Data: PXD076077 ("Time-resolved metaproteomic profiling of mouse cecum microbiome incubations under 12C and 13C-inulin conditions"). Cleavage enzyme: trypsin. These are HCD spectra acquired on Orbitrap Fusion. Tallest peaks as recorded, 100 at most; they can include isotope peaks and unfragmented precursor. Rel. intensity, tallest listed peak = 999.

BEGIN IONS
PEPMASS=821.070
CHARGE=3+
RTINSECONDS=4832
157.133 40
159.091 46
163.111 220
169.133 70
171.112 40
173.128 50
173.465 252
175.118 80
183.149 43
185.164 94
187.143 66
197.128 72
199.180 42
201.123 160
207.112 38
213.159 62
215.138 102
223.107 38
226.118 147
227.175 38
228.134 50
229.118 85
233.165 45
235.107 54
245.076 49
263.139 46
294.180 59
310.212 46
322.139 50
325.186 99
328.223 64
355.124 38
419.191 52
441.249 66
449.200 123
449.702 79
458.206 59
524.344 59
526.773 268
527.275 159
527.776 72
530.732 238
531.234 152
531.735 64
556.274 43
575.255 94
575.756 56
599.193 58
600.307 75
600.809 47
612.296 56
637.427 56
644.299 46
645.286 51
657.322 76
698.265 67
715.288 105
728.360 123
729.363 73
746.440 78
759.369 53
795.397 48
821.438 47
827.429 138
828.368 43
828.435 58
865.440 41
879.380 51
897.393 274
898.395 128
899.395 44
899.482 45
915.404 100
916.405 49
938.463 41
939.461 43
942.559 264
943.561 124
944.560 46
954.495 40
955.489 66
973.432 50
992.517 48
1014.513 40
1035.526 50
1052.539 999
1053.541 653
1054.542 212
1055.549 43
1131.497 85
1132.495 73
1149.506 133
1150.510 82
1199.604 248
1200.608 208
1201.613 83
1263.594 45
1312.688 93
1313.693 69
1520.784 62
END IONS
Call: QQDEDVLSYALFPQVATDFFK (99%)
Chemical formula: C114H165N25O36
Calculated mass: 2460.1849 Da
Matched intensity: 63%
Cleavages seen: 13 of 20
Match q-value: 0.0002
Precursor neutral mass: 2460.188 Da
Order not shown by the fragments: Q1-V6, Y9-A10, F20-K21
Peak assignments:
ion	m/z
internal VA	171.112
internal LS-CO	173.128
internal VL-CO	185.164
internal LS	201.123
internal YA-CO	207.112
internal VL	213.159
internal PQ	226.118
internal QV	228.134
internal YA	235.107
internal DE	245.076
y2	294.180
internal SYA	322.139
internal PQV	325.186
b3-NH3	355.124
y3	441.249
y9 2+	526.773
y9 2+ isotope	527.275
y9 2+ 2nd isotope	527.776
y4	556.274
b5-NH3	599.193
y10 2+	600.307
y10 2+ isotope	600.809
internal PQVATD	612.296
y5	657.322
b6-NH3	698.265
b6	715.288
y6	728.360
y6 isotope	729.363
y7	827.429
b7	828.368
y7 isotope	828.435
y15-NH3 2+	865.440
b8-H2O	897.393
b8-H2O isotope	898.395
b8-H2O 2nd isotope	899.395
b8	915.404
b8 isotope	916.405
y8-NH3	938.463
y8-NH3 isotope	939.461
y8	955.489
y9	1052.539
y9 isotope	1053.541
y9 2nd isotope	1054.542
y9 3rd isotope	1055.549
b10-H2O	1131.497
b10-H2O isotope	1132.495
b10	1149.506
b10 isotope	1150.510
y10	1199.604
y10 isotope	1200.608
y10 2nd isotope	1201.613
y11	1312.688
y11 isotope	1313.693